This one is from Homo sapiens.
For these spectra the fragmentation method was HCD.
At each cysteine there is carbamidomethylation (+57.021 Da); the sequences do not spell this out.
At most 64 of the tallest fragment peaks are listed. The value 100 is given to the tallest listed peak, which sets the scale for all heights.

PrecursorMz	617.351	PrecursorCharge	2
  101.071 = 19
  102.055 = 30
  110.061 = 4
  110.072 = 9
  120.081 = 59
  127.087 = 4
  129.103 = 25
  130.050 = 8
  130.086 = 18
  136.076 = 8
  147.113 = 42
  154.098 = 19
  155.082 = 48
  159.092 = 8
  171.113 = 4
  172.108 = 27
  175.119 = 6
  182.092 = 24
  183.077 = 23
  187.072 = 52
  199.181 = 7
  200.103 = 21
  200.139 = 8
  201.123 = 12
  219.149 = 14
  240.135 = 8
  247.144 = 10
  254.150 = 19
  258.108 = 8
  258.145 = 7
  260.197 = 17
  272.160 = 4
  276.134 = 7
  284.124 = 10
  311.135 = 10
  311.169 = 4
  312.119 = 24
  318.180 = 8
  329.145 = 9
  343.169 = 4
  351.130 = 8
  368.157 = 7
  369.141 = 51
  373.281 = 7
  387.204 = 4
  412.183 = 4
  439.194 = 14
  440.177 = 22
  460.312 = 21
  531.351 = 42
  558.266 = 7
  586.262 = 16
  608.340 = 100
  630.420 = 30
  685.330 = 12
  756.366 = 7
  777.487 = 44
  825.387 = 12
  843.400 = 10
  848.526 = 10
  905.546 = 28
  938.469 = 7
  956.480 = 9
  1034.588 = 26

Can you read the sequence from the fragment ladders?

The precursor has m/z 617.351 and charge 2+, which gives a neutral mass of 1232.687 Da.

Series: y; read from: C-terminus; start: water plus a proton (19.018):
y1 147.113: +128.095 = K
y2 260.197: +113.084 = L/I
y3 373.281: +113.084 = L/I
y4 460.312: +87.031 = S
y5 531.351: +71.039 = A
y6 630.420: +99.069 = V
y7 777.487: +147.067 = F
y8 848.526: +71.039 = A
y9 905.546: +57.020 = G
y10 1034.588: +129.042 = E
Last y ion to whole peptide (MH+): 199.11 = a gap (could be A + Q, in either order)

From the N-terminus, the b series, with one proton (1.007) as its origin:
b2 200.103: +199.096 = a gap (could be A + Q, in either order)
b3 329.145: +129.042 = E

Combined: (199.096 Da)EGAFVASLLK. These steps give only the mass of each gap. I and L are not distinguished.

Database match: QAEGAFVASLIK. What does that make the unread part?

The gap of 199.096 is QA, calculated 199.096.
The whole peptide comes to 1232.676 Da, against 1232.687 measured.

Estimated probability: 0.99
Assigned peaks:
a1	101.071
imm. E	102.055
imm. F	120.081
y1-H2O	129.103
y1-NH3	130.086
y1	147.113
internal VA	171.113
a2	172.108
b2-H2O	182.092
b2-NH3	183.077
internal EG	187.072
b2	200.103
internal SL	201.123
internal FV-CO	219.149
internal VAS-H2O	240.135
internal FV	247.144
internal ASL-H2O	254.150
internal AEG	258.108
internal VAS	258.145
y2	260.197
internal ASL	272.160
internal GAF	276.134
b3-H2O	311.135
b3-NH3	312.119
internal AFV	318.180
b3	329.145
b4-H2O	368.157
b4-NH3	369.141
y3	373.281
b5-H2O	439.194
b5-NH3	440.177
y4	460.312
y5	531.351
b6-H2O	586.262
prec-H2O++	608.340
y6	630.420
b7-H2O	685.330
b8-H2O	756.366
y7	777.487
b9-H2O	843.400
y8	848.526
y9	905.546
b10-H2O	956.480
y10	1034.588